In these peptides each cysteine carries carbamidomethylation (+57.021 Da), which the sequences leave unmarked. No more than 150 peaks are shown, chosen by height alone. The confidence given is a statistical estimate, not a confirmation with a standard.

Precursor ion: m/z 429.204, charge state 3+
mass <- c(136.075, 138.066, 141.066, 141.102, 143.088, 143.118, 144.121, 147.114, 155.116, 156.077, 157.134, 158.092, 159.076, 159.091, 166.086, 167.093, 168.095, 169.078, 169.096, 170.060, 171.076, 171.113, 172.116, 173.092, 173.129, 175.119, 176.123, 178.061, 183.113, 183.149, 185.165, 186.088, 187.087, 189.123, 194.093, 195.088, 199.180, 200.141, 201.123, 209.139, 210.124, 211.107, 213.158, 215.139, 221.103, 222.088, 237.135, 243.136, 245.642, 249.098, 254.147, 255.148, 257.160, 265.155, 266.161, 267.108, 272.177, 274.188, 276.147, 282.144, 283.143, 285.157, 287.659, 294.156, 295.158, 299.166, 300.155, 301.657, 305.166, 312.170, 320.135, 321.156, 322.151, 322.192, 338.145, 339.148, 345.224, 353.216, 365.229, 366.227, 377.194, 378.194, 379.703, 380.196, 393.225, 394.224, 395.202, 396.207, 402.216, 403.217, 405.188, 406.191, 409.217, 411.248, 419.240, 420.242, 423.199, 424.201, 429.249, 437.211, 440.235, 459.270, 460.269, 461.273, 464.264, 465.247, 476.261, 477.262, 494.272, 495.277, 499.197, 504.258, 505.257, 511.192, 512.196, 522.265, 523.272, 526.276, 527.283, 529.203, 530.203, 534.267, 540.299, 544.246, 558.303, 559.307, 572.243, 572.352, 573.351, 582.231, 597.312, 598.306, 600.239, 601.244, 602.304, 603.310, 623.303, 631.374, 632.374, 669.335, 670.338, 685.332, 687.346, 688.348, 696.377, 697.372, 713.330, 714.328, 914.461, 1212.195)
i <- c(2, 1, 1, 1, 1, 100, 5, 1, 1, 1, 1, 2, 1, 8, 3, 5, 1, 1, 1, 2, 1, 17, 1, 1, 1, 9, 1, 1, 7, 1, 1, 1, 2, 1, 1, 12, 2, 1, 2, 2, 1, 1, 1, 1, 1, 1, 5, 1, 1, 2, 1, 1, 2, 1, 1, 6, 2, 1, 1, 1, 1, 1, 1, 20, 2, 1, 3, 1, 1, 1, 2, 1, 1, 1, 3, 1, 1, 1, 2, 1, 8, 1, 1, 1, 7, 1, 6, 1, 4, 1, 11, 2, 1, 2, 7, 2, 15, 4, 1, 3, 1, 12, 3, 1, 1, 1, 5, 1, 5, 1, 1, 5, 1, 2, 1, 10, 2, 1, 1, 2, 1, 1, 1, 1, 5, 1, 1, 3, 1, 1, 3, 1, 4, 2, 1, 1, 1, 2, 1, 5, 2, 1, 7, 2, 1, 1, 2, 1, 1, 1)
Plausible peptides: {"HEAVWEDPFR": "95%"}
Mods: none | Calculated monoisotopic mass: 1284.5887 Da | Bonds covered: 7 of 9 | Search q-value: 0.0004 | Protein match: Aminopeptidase N (pepN, Q1LQ14) | Position in protein: 174-183 | Organism: Cupriavidus metallidurans | Neutral mass: 1284.590 Da
Peaks accounted for: y1-NH3 at 158.092; immonium W at 159.091; y1 at 175.119; y1 iso1 at 176.123; y3^2+ at 210.124; b2-H2O at 249.098; b2 at 267.108; y2-NH3 at 305.166; b3-H2O at 320.135; y2 at 322.192; b3 at 338.145; b3 iso1 at 339.148; y3-NH3 at 402.216; y3-NH3 iso1 at 403.217; a4 at 409.217; y3 at 419.240; y3 iso1 at 420.242; precursor-H2O^3+ at 423.199; b4 at 437.211; y4 at 534.267
Further peaks fit a co-eluting peptide: EHFDALLGGAVR, 3+, precursor 428.90. Ions: y2 at 274.188; y3 at 345.224; y5 at 459.270; b4 at 529.203; y6 at 572.352; b5 at 600.239

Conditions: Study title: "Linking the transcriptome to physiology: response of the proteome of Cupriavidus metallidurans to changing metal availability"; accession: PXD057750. Organism(s): Cupriavidus metallidurans CH34. Recorded for this sample: medium: Tris-buffered mineral salt medium with sodium gluconate. Proteolytic enzyme: trypsin. Note that the data were acquired on Orbitrap Exploris 480 with HCD fragmentation.